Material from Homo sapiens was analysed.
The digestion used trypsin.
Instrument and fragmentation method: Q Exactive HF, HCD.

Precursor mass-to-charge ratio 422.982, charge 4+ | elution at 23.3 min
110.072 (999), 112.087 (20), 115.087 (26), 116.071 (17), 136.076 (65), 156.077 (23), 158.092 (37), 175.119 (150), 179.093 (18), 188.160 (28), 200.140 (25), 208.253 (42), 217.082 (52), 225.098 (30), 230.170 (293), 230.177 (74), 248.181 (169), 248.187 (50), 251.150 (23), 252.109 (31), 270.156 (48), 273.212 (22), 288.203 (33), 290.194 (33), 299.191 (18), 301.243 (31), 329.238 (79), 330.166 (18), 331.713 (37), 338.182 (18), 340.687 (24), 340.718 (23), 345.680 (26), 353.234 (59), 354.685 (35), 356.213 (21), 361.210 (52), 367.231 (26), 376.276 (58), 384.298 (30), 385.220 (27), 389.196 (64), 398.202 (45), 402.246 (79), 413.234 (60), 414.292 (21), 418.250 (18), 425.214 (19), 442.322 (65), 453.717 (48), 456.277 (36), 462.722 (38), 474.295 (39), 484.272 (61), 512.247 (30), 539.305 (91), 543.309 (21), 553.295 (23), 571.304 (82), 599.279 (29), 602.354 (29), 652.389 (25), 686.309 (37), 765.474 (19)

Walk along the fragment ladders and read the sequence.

Taking the precursor at m/z 422.982 with its charge of 4+, we get a neutral mass of 1687.899 Da.

Start at 19.018 (water plus a proton) and follow the y series from the C-terminus:
y1 175.119: +156.101 = R
y2 288.203: +113.084 = L/I
y3 402.246: +114.043 = N
y4 539.305: +137.059 = H
y5 652.389: +113.084 = L/I
y6 765.474: +113.085 = L/I
Mass difference, last y ion to MH+: 923.43 = a gap that this step does not resolve

We read the b series from the N-terminus, starting from a proton (1.007):
b1 299.191: +298.184 = S(-18.01) with the terminal +229.16
b2 356.213: +57.022 = G
b3 413.234: +57.021 = G
b4 484.272: +71.038 = A
b5 571.304: +87.032 = S

Across the two ladders, b 571.304 to the complement of y 765.474: 353.14 = a gap that this step does not resolve

The steps fix [TMT6plex]-S[Dehydrated]GGAS{353.14}LLHNLR, where a mass stands for residues that they leave open. Mass does not tell L from I, so L stands for either.

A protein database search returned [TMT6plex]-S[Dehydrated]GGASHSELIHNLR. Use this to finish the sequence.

- HSE: calculated 353.134, observed 353.14
Calculated mass 1687.896 Da; observed 1687.899 Da.

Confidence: 0.90
Fragment annotation: 110.072 -> H immonium | 230.170 -> cleaved tag | 175.119 -> y1 | 539.305 -> y4 | 571.304 -> b5 | 402.246 -> y3 | 389.196 -> b7-H2O^2 | 484.272 -> b4 | 413.234 -> b3 | 217.082 -> int(SE) | 453.717 -> b8-H2O^2 | 270.156 -> y4^2 | 398.202 -> b7^2 | 462.722 -> b8^2 | 158.092 -> y1-NH3 | 456.277 -> a4 | 354.685 -> b6^2 | 288.203 -> y2 | 252.109 -> int(HN) | 225.098 -> int(SH) | 385.220 -> y3-NH3 | 345.680 -> b6-H2O^2 | 652.389 -> y5 | 553.295 -> b5-H2O | 251.150 -> int(IH) | 356.213 -> b2 | 543.309 -> a5 | 112.087 -> R-NH3 immonium | 765.474 -> y6 | 299.191 -> b1 | 330.166 -> int(SEL)